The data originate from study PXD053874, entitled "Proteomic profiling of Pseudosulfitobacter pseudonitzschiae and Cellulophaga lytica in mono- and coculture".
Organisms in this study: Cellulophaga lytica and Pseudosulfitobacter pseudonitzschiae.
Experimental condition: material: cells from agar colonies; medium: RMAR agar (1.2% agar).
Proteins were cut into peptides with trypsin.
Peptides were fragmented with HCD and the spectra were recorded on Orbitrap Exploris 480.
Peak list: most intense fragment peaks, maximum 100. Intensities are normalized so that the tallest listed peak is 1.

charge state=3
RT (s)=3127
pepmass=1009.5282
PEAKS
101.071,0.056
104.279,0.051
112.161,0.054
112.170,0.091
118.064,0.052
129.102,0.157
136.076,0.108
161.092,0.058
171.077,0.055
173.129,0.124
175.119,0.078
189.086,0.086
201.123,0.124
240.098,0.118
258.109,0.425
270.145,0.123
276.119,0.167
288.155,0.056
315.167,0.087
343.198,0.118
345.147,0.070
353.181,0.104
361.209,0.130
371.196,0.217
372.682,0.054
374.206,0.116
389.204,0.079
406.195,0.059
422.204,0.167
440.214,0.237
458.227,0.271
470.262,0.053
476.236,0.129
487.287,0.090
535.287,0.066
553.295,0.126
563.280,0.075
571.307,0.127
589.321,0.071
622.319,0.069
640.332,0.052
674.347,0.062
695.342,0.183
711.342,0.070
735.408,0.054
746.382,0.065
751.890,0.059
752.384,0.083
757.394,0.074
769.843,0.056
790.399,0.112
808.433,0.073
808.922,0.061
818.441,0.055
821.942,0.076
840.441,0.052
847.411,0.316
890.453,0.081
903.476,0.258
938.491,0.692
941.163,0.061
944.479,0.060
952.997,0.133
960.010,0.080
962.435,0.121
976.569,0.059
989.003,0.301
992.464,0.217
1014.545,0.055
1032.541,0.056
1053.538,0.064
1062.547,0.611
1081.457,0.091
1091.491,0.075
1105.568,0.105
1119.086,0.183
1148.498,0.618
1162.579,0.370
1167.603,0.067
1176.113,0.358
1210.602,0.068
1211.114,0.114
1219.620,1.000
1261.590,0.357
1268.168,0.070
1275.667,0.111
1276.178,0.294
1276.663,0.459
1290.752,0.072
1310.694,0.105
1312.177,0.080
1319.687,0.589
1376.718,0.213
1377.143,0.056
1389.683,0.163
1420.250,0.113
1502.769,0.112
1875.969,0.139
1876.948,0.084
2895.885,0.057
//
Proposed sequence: TSSISISNIFTPYLLKIGEDGGMENALR (99%)
Molecular formula: C133H216N34O44S
Theoretical neutral mass: 3025.5430 Da
Share of listed intensity explained: 65%
Protein: alanine dehydrogenase (Celly_2973, F0RCQ8)
Protein positions: 335-362
Ion assignments: 175.12 = y1, 847.41 = y8, 962.44 = y9, 1091.49 = y10, 1148.50 = y11, 1261.59 = y12, 1389.68 = y13, 695.34 = y13^2, 1502.77 = y14, 751.89 = y14^2, 808.43 = y15^2, 1875.97 = y17, 938.49 = y17^2, 989.00 = y18^2, 1062.55 = y19^2, 1176.11 = y21^2, 1219.62 = y22^2, 1276.18 = y23^2, 1319.69 = y24^2, 189.09 = b2, 276.12 = b3, 389.20 = b4, 476.24 = b5, 589.32 = b6, 790.40 = b8, 903.48 = b9, 1119.09 = b21^2, 1053.54 = y19-18^2, 1167.60 = y21-17^2, 1210.60 = y22-18^2, 1211.11 = y22-17^2, 1310.69 = y24-18^2, 171.08 = b2-18, 258.11 = b3-18, 371.20 = b4-18, 458.23 = b5-18, 571.31 = b6-18, 1032.54 = b10-18, 161.09 = a2, 361.21 = a4, 173.13 = internal SI-28, 201.12 = internal SI, 270.15 = internal SSI-18, 288.16 = internal SSI, 315.17 = internal ISN, 374.21 = internal PYL, 136.08 = immonium Y
Further peaks fit a co-eluting peptide: IWNTDNSSYPITNFTIGIDSIDNMVAK/3 at m/z 1010.49, with 1081.46 = b9, 1162.58 = y11, 1275.67 = y12, 1376.72 = y13